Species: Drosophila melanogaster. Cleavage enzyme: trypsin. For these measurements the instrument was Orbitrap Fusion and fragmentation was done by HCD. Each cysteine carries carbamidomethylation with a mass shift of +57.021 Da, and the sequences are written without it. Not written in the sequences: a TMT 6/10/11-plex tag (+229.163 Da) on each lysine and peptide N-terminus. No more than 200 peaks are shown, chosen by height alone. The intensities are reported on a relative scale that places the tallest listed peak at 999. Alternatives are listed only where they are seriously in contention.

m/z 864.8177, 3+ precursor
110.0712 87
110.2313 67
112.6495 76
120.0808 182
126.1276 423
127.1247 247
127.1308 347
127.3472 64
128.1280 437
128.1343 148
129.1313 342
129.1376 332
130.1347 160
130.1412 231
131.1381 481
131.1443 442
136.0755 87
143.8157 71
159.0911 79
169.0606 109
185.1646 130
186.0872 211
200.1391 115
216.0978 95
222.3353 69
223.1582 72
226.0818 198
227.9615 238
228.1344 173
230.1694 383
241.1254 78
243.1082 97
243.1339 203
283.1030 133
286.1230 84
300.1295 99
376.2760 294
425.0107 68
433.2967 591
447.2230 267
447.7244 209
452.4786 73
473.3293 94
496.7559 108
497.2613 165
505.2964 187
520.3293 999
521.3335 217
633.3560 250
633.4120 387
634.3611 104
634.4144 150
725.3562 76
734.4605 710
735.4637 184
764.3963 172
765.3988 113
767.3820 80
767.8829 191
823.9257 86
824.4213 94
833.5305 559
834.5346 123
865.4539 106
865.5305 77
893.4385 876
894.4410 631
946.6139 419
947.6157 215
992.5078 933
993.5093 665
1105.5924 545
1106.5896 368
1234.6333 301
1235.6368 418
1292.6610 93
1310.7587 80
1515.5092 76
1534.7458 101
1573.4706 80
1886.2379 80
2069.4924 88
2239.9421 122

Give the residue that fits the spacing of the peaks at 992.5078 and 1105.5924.
Observed difference: 113.0846. Matching residue: leucine or isoleucine (L/I). Residue mass: 113.0841.

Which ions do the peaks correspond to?
376.2760 y1 | 433.2967 y2 | 520.3293 y3 | 633.4120 y4 | 734.4605 y5 | 833.5305 y6 | 946.6139 y7 | 505.2964 b2 | 633.3560 b3 | 764.3963 b4 | 893.4385 b5 | 992.5078 b6 | 1105.5924 b7 | 1234.6333 b8 | 186.0872 int GQ | 200.1391 int NI-CO | 228.1344 int NI | 243.1082 int QN | 243.1339 int LE | 300.1295 int GQN | 120.0808 immonium F | 230.1694 tag ion | 126.1276 reporter | 127.1247 reporter | 127.1308 reporter | 128.1280 reporter | 128.1343 reporter | 129.1313 reporter | 129.1376 reporter | 130.1347 reporter | 130.1412 reporter | 131.1381 reporter | 131.1443 reporter | 521.3335 y3 M+1 | 634.3611 b3 M+1 | 634.4144 y4 M+1 | 735.4637 y5 M+1 | 765.3988 b4 M+1 | 834.5346 y6 M+1 | 894.4410 b5 M+1 | 947.6157 y7 M+1 | 993.5093 b6 M+1 | 1106.5896 b7 M+1 | 1235.6368 b8 M+1

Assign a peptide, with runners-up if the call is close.
FQQMEVLEGQNILVTISGK - 0.99

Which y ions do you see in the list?
y1, y2, y3, y4, y5, y6 and y7.

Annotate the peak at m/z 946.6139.
m/z 946.6139 corresponds to y7, i.e. the last 7 residues (LVTISGK), charge 1+.

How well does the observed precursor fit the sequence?
Error in ppm: -3.3 (calculated m/z 864.8206).

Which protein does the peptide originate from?
non-specific serine/threonine protein kinase (msn, Q9W002), residues 1229 to 1247; it is shared, with other genes numbering 1.